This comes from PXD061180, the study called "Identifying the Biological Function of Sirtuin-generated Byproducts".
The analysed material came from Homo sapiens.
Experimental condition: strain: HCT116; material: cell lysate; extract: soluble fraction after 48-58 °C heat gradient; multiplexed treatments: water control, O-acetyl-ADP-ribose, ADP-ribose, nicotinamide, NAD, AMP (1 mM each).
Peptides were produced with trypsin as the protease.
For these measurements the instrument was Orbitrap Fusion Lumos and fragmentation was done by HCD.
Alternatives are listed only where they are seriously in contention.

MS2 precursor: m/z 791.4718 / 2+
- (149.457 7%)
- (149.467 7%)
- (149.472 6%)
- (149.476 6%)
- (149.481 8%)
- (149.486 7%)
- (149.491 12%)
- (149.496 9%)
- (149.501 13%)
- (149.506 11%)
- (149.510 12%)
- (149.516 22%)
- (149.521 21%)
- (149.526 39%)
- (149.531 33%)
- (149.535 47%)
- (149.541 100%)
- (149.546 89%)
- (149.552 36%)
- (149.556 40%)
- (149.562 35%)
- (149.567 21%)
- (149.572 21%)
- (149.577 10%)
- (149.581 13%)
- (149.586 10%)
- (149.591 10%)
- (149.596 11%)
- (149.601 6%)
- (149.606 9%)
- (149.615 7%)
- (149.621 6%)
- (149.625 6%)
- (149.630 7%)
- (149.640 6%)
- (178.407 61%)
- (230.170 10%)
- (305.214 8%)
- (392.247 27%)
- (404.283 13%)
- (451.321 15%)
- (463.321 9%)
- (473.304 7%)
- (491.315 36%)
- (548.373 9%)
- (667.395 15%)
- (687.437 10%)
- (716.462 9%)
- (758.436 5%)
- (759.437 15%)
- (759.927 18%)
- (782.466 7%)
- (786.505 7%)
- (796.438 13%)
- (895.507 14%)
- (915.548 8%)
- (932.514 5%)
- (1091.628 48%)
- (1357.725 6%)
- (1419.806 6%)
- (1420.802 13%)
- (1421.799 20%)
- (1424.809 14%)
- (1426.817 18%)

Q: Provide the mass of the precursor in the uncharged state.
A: The calculation (m/z − 1.00728) × 2 returns 1580.929 Da.

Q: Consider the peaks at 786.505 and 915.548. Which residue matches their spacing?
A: Subtraction gives 129.043, which matches the residue mass of glutamate (E) (129.043).

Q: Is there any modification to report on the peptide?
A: The answer is yes: a TMTpro tag on the N-terminus and a TMTpro tag on K9.

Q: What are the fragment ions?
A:
451.321 y1+ +K(+304.21)
667.395 y3+ +SE
796.438 y4+ +E
895.507 y5+ +V
1091.628 y7+ +PV
392.247 b1+ +(+304.21)-S
491.315 b2+ +V
687.437 b4+ +PV
786.505 b5+ +V
915.548 b6+ +E
473.304 b2-H2O+
463.321 a2+
782.466 parent-H2O++
305.214 whole tag

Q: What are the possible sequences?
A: (+304.21)-SVPVVESEK(+304.21)
Confidence: almost certain

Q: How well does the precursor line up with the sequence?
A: Error in ppm: +1.3 (calculated m/z 791.4708).

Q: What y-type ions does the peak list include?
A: y1, y3, y4, y5 and y7.

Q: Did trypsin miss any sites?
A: Missed cleavages: none.